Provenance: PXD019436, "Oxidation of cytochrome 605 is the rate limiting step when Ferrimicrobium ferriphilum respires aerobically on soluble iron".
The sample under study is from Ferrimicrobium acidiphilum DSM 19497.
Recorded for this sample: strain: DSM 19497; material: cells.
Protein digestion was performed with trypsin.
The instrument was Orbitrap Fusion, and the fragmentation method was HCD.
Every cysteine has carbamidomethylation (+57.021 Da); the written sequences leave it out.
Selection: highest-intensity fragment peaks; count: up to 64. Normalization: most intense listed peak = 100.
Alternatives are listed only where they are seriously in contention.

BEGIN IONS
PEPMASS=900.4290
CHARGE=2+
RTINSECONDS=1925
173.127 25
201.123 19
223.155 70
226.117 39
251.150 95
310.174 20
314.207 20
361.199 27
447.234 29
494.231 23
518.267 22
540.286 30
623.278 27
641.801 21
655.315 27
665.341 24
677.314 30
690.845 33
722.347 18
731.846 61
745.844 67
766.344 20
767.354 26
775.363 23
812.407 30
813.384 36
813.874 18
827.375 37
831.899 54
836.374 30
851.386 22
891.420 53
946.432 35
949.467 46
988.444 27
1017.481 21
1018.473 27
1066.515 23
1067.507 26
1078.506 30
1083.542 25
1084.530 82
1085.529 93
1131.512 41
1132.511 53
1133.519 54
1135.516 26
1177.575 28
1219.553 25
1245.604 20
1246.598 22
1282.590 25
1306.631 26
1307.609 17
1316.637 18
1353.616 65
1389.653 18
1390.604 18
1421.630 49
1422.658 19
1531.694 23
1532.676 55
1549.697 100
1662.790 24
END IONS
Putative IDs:
1) HLQDEVEHFFAHYK - 0.99
Chemical formula: C84H114N22O23
Calculated mass: 1798.8427 Da
Cleavages seen: 13 of 13
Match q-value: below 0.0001
Protein match: Inorganic pyrophosphatase (ppa, A0A0D8FST2)
Location: 115-128
Precursor neutral mass: 1798.843 Da
Residues whose order the peaks leave open: none
Peak labels:
- 223.16: a2
- 251.15: b2
- 310.17: y2
- 361.20: b3-H2O
- 447.23: y3
- 494.23: b4
- 518.27: y4
- 623.28: b5
- 641.80: b10++
- 665.34: y5
- 677.31: b11++
- 722.35: b6
- 745.84: b12++
- 766.34: y12-H2O++
- 775.36: y12++
- 812.41: y6
- 827.38: b13++
- 831.90: y13++
- 851.39: b7
- 891.42: precursor-H2O++
- 949.47: y7
- 988.44: b8
- 1078.51: y8
- 1135.52: b9
- 1177.58: y9
- 1282.59: b10
- 1306.63: y10
- 1353.62: b11
- 1421.63: y11
- 1531.69: y12-H2O
- 1532.68: y12-NH3
- 1549.70: y12
- 1662.79: y13